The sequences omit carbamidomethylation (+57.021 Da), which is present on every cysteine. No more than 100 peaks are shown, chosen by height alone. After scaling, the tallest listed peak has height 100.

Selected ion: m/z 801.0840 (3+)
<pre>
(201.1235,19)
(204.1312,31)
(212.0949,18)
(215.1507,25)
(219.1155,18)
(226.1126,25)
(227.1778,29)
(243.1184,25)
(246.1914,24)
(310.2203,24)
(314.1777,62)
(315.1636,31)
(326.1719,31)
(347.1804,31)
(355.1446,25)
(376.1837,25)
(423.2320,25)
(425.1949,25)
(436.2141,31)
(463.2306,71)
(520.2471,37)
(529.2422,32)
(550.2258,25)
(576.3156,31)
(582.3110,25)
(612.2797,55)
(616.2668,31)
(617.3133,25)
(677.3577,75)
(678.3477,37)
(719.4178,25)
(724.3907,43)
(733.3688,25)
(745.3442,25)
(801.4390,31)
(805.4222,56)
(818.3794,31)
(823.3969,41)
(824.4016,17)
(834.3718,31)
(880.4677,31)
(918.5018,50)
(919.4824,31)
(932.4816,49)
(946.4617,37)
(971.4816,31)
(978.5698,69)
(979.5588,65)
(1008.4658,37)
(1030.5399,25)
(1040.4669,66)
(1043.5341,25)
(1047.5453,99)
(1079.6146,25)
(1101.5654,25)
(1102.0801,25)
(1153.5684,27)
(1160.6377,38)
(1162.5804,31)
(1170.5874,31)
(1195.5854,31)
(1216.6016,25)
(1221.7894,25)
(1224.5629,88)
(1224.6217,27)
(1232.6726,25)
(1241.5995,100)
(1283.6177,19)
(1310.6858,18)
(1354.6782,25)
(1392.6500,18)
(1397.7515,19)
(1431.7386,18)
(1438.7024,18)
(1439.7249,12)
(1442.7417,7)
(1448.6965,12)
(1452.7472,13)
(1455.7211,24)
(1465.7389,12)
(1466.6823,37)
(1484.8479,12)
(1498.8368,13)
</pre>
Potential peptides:
1. QALESERNELAIELQTLMQGK 99%
Modifications: none
Elemental formula: C101H173N29O36S
Precursor mass error: -0.7 ppm
Matched intensity: 42%
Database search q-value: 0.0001
Measured neutral mass: 2400.230 Da
Order not shown by the fragments: Q1-A2, L3-E9, M18-Q19, G20-K21
Fragment annotation: 204.1312 (y2 +GK), 463.2306 (y4 +MQ), 576.3156 (y5 +L), 677.3577 (y6 +T), 805.4222 (y7 +Q), 918.5018 (y8 +L), 1047.5453 (y9 +E), 1160.6377 (y10 +I), 1101.5654 (y19++), 529.2422 (b9++), 1170.5874 (b10 +L), 1241.5995 (b11 +A), 1354.6782 (b12 +I), 314.1777 (y3-H2O), 315.1636 (y3-NH3), 1030.5399 (y9-NH3), 971.4816 (y17-H2O++), 425.1949 (b4-NH3), 1040.4669 (b9-NH3), 520.2471 (b9-H2O++), 1153.5684 (b10-NH3), 1224.5629 (b11-NH3), 1465.7389 (b13-H2O), 1466.6823 (b13-NH3), 733.3688 (b13-H2O++)

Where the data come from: Sample species: Oncorhynchus mykiss. The sample: material: posterior intestinal mucosa; treatment: mock exposure (sterile tryptic soya broth); time: 3 days post exposure; extract: FASP tryptic digest. The digesting enzyme was trypsin. For these measurements the instrument was TripleTOF 5600.